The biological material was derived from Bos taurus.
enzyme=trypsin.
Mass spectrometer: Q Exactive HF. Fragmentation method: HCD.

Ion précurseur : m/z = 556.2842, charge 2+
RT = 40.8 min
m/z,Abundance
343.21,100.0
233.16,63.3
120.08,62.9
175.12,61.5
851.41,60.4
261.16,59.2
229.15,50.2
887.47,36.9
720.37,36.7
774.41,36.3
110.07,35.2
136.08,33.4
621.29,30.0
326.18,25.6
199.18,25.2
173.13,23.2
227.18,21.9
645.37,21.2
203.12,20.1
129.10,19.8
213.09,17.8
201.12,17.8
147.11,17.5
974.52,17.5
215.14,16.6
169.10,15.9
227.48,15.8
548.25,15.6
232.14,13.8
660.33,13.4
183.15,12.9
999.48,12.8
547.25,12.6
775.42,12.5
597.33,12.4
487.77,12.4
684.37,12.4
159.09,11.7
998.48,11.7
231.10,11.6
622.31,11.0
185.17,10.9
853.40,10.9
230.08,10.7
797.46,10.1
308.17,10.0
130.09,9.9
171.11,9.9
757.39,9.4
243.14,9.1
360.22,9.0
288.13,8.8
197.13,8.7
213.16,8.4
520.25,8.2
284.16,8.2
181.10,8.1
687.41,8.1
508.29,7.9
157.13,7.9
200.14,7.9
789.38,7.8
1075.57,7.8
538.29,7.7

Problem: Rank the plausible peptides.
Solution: IFMVYDPAR
ID confidence: high
Runners-up: none

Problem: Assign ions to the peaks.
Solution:
  120.08 immonium F
  136.08 immonium Y
  175.12 y1
  233.16 a2
  261.16 b2
  343.21 y3
  720.37 y6
  851.41 y7
  998.48 y8
  999.48 y8 13C

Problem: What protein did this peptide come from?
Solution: protein-arginine deiminase (PADI1, A0AAA9S4I8), residues 93 to 101.

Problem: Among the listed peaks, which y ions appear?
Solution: y1, y3, y6, y7 and y8.

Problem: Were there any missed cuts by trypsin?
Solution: Zero.